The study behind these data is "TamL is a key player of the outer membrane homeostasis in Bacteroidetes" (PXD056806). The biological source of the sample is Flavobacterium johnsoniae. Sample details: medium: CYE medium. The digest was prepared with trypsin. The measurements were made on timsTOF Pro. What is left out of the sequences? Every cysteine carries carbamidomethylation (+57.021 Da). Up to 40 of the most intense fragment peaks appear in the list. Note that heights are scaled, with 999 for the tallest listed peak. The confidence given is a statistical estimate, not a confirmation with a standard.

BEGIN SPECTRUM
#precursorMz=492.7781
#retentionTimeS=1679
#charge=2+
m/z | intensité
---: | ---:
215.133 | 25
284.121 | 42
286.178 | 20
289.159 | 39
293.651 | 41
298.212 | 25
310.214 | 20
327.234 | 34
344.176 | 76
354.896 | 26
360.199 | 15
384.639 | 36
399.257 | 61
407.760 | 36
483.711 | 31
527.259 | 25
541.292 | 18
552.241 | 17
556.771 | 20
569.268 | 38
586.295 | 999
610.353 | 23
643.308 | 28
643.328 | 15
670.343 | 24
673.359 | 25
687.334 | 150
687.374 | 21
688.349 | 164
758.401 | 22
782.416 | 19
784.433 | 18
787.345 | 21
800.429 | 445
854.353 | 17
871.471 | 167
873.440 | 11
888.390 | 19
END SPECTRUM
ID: AIIVPDGGSR [low]
Marked peaks: 800.43: y8; 687.33: y7; 344.18: y7++; 298.21: b3; 310.21: internal IVP; 782.42: y8-H2O